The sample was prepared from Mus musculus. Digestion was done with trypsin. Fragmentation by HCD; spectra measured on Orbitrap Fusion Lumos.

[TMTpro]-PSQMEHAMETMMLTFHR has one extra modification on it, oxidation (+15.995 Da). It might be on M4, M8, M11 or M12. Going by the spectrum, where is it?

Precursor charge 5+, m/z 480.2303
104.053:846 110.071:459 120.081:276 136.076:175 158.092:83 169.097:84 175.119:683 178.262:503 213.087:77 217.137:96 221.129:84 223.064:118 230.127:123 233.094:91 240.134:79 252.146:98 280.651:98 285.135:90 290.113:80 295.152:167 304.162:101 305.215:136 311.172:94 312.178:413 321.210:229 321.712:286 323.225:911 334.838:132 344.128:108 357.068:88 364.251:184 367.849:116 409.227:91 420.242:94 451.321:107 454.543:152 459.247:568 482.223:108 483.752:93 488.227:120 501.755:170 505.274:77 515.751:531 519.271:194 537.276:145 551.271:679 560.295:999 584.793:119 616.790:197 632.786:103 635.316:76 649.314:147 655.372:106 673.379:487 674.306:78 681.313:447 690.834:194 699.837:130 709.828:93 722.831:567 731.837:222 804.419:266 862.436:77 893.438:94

The observation of b6²⁺ at 515.751, b7²⁺ at 551.271 and b5 at 893.438 is consistent with M4 and inconsistent with M8. Fits M4, not M11: b6²⁺ at 515.751, b7²⁺ at 551.271 and b9²⁺ at 681.313. A fit to b6²⁺ at 515.751, b7²⁺ at 551.271 and b9²⁺ at 681.313 is obtained with M4 and not with M12. Localized to M4: [TMTpro]-PSQM[Oxidation]EHAMETMMLTFHR.

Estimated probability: 99%
Labelled peaks: 104.053 -> immonium M; 110.071 -> immonium H; 120.081 -> immonium F; 158.092 -> y1-NH3; 175.119 -> y1; 230.127 -> y3²⁺; 233.094 -> TM internal; 280.651 -> y4²⁺; 285.135 -> FH internal; 295.152 -> y2-NH3; 305.215 -> whole tag; 312.178 -> y2; 459.247 -> y3; 515.751 -> b6²⁺; 551.271 -> b7²⁺; 560.295 -> y4; 616.790 -> b8²⁺; 655.372 -> y5-H2O; 673.379 -> y5; 681.313 -> b9²⁺; 722.831 -> b10-H2O²⁺; 731.837 -> b10²⁺; 804.419 -> y6; 893.438 -> b5